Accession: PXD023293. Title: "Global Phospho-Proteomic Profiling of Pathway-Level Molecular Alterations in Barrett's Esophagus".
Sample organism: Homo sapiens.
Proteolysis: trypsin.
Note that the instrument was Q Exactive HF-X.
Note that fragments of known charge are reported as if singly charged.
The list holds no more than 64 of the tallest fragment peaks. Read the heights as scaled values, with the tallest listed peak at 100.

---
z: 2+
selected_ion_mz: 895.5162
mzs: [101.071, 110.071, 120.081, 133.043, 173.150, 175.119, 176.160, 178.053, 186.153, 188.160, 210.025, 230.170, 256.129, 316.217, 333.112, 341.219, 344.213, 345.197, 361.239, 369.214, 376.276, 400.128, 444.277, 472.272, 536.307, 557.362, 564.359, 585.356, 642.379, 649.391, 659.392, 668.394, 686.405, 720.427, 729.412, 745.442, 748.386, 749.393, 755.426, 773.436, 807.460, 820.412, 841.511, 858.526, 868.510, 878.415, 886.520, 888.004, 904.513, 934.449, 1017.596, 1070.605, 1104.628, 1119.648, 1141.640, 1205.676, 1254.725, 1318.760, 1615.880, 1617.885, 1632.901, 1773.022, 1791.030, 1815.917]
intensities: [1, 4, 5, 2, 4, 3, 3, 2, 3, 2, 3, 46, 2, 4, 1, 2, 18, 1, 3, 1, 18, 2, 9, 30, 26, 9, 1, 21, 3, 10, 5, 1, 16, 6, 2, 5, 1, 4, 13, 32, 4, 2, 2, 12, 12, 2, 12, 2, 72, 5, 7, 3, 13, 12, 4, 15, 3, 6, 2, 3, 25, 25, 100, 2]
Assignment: [TMT6plex]-NQLTSLPSAIC[Carbamidomethyl]K[TMT6plex] (99%)
Cleavages seen: 11 of 11
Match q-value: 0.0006
Protein: Protein flightless-1 homolog (FLII, Q13045)
Residues: 279-290
Interpreted peaks: 904.513 -> y6 | 230.170 -> whole tag | 773.436 -> b5 | 472.272 -> b2 | 536.307 -> y2 | 585.356 -> b3 | 344.213 -> b1 | 376.276 -> y1 | 686.405 -> b4 | 1205.676 -> y9 | 755.426 -> b5-H2O | 1104.628 -> y8 | 886.520 -> b6 | 858.526 -> a6 | 868.510 -> b6-H2O | 649.391 -> y3 | 444.277 -> a2 | 557.362 -> a3 | 1017.596 -> y7 | 720.427 -> y4 | 1318.760 -> y10 | 745.442 -> a5 | 316.217 -> a1 | 1141.640 -> b9 | 807.460 -> y5 | 1070.605 -> b8 | 1254.725 -> b10 | 133.043 -> Imm-C(cam) | 256.129 -> int(PSA) | 369.214 -> int(LPSA) | 101.071 -> Imm-Q | 668.394 -> b4-H2O